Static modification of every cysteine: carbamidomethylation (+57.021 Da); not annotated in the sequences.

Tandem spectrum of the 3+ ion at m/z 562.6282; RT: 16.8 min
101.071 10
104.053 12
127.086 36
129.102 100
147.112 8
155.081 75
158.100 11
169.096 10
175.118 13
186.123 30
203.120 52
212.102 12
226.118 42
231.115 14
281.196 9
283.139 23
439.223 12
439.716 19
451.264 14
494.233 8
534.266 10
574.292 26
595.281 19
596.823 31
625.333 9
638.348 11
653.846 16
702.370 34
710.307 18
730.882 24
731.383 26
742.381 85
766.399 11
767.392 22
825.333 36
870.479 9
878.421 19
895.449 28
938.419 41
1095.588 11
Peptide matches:
1. [+26.0157]-AGAGPGGPPQKPAPSSQR (prob. 0.85)
Mods: an acetaldehyde adduct on the N-terminus; Precursor error: -1.0 ppm; Explained intensity: 54%; Protein: U3 small nucleolar RNA-associated protein 18 homolog (UTP18, Q9Y5J1); Measured neutral mass: 1684.863 Da; Order not fixed by the main ion series: A1-G2, P9-Q10, P12-A13, P14-Q17
Explained peaks: y1 = 175.118, y5 = 574.292, y7 = 742.381, y8 = 870.479, y10 = 1095.588, y11++ = 596.823, y12++ = 625.333, y13++ = 653.846, y14++ = 702.370, y15++ = 730.882, y16++ = 766.399, b2 = 155.081, b3 = 226.118, b4 = 283.139, b7 = 494.233, a2 = 127.086, internal-PA = 169.096, internal-GPG = 212.102, internal-PPQK = 451.264, internal-PGGPPQ = 534.266, imm(Q) = 101.071, y15++ 13C = 731.383

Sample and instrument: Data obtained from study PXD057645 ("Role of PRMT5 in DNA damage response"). Species of origin: Homo sapiens. Protease used: trypsin. The spectra come from Orbitrap Exploris 240, and fragmentation was by HCD.